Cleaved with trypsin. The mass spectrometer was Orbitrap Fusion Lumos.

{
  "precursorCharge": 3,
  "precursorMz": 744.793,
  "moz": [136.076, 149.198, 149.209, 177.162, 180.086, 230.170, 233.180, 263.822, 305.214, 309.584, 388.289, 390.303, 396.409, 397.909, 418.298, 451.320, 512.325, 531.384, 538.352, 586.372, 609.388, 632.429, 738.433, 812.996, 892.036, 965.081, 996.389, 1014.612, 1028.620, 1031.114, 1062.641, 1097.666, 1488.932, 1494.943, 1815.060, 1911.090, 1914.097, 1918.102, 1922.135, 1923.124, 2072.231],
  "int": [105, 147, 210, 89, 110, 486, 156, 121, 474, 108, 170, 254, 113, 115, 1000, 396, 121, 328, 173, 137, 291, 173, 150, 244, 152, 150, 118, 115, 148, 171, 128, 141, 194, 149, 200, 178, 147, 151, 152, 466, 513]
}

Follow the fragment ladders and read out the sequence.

Converting the precursor at m/z 744.793 (3+) to neutral mass gives 2231.357 Da.

For the y series, read from the C-terminus and start from water plus a proton (19.018):
y1 451.320: +432.302 = K(+304.21)
y2 538.352: +87.032 = S
y3 609.388: +71.036 = A
y4 738.433: +129.045 = E
y? 1815.060: +1076.627 = residues not identified by this step
Gap from the last y ion to MH+: 417.30 = L/I with the terminal +304.21

b ions, from the N-terminus, starting at a proton (1.007):
b1 418.298: +417.291 = L/I with the terminal +304.21
b2 531.384: +113.086 = L/I
b3 632.429: +101.045 = T
b? 1062.641: +430.212 = residues not identified by this step
b? 1494.943: +432.302 = K(+304.21)

Sequence with mass gaps: (+304.21)-LLT<430.212>K(+304.21)EASK(+304.21). Any L could be I.

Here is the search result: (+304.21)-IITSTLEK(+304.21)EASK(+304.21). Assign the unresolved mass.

430.212: STLE, 430.206 by calculation
Whole peptide: calculated 2231.356 Da, measured 2231.357.

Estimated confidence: near certain
Annotated peaks: [(305.214, "whole tag"), (390.303, "a1"), (418.298, "b1"), (451.320, "y1"), (531.384, "b2"), (538.352, "y2"), (609.388, "y3"), (632.429, "b3"), (738.433, "y4"), (1062.641, "b7"), (1494.943, "b8"), (1815.060, "y11")]